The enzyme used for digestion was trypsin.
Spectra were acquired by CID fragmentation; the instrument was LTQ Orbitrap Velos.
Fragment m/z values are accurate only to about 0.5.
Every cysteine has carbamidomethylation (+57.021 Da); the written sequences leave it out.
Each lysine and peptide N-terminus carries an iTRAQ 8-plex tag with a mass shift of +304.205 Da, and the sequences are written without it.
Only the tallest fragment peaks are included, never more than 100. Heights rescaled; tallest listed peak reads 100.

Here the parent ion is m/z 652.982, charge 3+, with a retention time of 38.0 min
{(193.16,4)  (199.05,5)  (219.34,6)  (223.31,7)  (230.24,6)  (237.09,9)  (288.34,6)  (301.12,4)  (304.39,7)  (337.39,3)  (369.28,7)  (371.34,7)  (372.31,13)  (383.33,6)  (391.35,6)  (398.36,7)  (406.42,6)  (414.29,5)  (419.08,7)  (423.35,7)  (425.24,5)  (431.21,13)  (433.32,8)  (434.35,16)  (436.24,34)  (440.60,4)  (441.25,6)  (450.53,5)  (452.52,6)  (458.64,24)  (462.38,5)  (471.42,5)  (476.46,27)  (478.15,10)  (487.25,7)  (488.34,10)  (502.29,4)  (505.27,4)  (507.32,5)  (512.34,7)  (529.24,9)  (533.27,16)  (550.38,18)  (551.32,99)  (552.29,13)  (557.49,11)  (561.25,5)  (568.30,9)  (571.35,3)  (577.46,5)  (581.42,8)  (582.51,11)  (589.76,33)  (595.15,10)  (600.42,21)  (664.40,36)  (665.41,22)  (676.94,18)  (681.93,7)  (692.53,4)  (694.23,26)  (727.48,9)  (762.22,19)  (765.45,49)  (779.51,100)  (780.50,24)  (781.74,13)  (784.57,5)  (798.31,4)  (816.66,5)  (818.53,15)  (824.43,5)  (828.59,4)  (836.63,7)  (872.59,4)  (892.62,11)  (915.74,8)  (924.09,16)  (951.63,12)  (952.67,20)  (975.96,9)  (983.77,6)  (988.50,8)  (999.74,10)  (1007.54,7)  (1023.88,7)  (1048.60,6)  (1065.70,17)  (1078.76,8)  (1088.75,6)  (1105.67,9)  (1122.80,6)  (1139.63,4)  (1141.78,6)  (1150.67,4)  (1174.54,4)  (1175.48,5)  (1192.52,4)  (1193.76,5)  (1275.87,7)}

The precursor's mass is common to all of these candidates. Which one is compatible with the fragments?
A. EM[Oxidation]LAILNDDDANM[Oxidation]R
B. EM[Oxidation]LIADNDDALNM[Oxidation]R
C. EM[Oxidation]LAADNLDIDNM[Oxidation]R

Final answer: C, EM[Oxidation]LAADNLDIDNM[Oxidation]R.

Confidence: 99%
Peak identities: 436.24 y3, 551.32 y4, 664.40 y5, 779.51 y6, 1192.52 y10, 434.35 b1, 581.42 b2, 765.45 b4, 836.63 b5, 951.63 b6, 476.46 b6(2+), 1065.70 b7, 589.76 b8(2+), 988.50 y8-H2O, 1048.60 b7-NH3, 406.42 a1, 533.27 y4-H2O or b7(2+), 818.53 b5-H2O or b12(2+), 552.29 y4 isotope, 780.50 y6 isotope